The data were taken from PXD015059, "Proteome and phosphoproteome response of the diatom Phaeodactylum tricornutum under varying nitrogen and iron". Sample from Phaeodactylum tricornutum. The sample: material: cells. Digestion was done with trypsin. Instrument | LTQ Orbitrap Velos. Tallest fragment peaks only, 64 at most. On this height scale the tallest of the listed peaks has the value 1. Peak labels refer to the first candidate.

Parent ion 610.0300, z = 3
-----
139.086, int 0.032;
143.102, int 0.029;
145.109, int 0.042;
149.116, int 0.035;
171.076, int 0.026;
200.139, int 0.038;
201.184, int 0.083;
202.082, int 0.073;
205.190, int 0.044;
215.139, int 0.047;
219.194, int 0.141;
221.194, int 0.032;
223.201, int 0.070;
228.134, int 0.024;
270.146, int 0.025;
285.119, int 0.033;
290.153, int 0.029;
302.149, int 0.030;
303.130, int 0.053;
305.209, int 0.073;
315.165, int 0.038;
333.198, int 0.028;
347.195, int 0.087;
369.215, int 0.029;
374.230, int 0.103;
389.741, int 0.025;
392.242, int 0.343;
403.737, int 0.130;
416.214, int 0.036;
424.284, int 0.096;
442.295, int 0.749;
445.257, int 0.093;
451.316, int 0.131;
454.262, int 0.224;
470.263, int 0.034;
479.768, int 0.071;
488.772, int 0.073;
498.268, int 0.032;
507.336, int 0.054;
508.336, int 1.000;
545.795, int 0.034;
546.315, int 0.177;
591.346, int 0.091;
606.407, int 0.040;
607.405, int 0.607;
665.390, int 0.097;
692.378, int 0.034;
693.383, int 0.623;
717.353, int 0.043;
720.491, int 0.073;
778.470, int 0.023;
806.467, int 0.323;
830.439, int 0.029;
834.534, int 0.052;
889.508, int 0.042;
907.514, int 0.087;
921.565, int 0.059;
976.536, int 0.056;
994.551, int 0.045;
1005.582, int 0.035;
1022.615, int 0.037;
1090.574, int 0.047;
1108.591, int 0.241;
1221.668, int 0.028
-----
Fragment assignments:
451.316 y1+ +K[iTRAQ8plex]
508.336 y2+ +G
607.405 y3+ +V
720.491 y4+ +L
834.534 y5+ +N
921.565 y6+ +S
1022.615 y7+ +T
392.242 b1+ +[iTRAQ8plex]-S
546.315 b3+ +PG
693.383 b4+ +F
806.467 b5+ +I
907.514 b6+ +T
994.551 b7+ +S
1108.591 b8+ +N
1221.668 b9+ +L
1005.582 y7-NH3+
889.508 b6-H2O+
976.536 b7-H2O+
1090.574 b8-H2O+
665.390 a4+
778.470 a5+
200.139 int NL-CO
202.082 int SN
215.139 int IT
228.134 int NL
285.119 int TSN-H2O
302.149 int PGF
303.130 int TSN
315.165 int SNL
416.214 int ITSN
305.209 whole tag
Best candidate: [iTRAQ8plex]-SPGFITSNLVGK[iTRAQ8plex], very strong, 99%
Modifications: an iTRAQ 8-plex tag on the N-terminus and an iTRAQ 8-plex tag on K12
Mass error: -1.9 ppm
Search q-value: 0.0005
Protein's organism: Phaeodactylum tricornutum
Order taken from the database: P2-G3